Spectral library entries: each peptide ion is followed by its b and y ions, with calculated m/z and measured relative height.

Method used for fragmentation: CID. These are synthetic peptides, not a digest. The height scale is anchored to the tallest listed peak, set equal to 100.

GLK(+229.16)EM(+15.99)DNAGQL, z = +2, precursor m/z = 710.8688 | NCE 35
-----
- 260.160 | 3 "y2",
- 317.182 | 3 "y3",
- 388.219 | 3 "y4",
- 460.241 | 1 "b6^2",
- 502.262 | 3 "y5",
- 517.263 | 2 "b7^2",
- 528.371 | 16 "b3",
- 552.781 | 15 "b8^2",
- 581.292 | 7 "b9^2",
- 617.289 | 5 "y6",
- 625.816 | 5 "y9^2",
- 645.321 | 100 "b10^2",
- 657.413 | 9 "b4",
- 682.358 | 5 "y10^2",
- 764.324 | 3 "y7",
- 804.449 | 7 "b5",
- 893.367 | 5 "y8",
- 919.476 | 10 "b6",
- 1033.519 | 11 "b7",
- 1104.556 | 20 "b8",
- 1161.577 | 14 "b9"
-----

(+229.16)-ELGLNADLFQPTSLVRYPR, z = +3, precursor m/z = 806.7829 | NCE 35
-----
- 272.172 | 1 "y2",
- 359.213 | 5 "b1",
- 435.235 | 3 "y3",
- 445.764 | 1 "y7^2",
- 472.297 | 5 "b2",
- 529.318 | 7 "b3",
- 544.814 | 5 "y9^2",
- 591.336 | 3 "y4",
- 608.844 | 3 "y10^2",
- 642.402 | 7 "b4",
- 682.378 | 3 "y11^2",
- 738.920 | 100 "y12^2",
- 756.445 | 6 "b5",
- 827.482 | 2 "b6",
- 831.952 | 1 "y14^2",
- 888.973 | 4 "y15^2",
- 890.521 | 2 "y7",
- 942.509 | 49 "b7",
- 945.515 | 3 "y16^2",
- 974.026 | 13 "y17^2",
- 992.557 | 6 "b16^2",
- 1030.568 | 19 "y18^2",
- 1055.593 | 10 "b8",
- 1074.089 | 5 "b17^2",
- 1088.621 | 7 "y9",
- 1122.615 | 4 "b18^2",
- 1202.662 | 4 "b9",
- 1216.680 | 1 "y10",
- 1330.720 | 4 "b10"
-----

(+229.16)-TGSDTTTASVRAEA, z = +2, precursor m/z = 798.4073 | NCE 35
-----
- 331.218 | 6 "b1",
- 388.239 | 3 "b2",
- 446.236 | 3 "y4",
- 475.271 | 5 "b3",
- 545.304 | 3 "y5",
- 561.275 | 1 "y11^2",
- 590.298 | 100 "b4",
- 632.336 | 11 "y6",
- 633.302 | 3 "y13^2",
- 653.844 | 43 "b11^2",
- 689.362 | 8 "b12^2",
- 691.346 | 10 "b5",
- 703.373 | 9 "y7",
- 753.883 | 83 "b13^2",
- 804.421 | 4 "y8",
- 893.441 | 9 "b7",
- 905.469 | 10 "y9",
- 964.478 | 14 "b8",
- 1006.516 | 93 "y10",
- 1051.510 | 12 "b9",
- 1121.543 | 6 "y11",
- 1150.579 | 6 "b10",
- 1208.575 | 4 "y12",
- 1265.597 | 16 "y13"
-----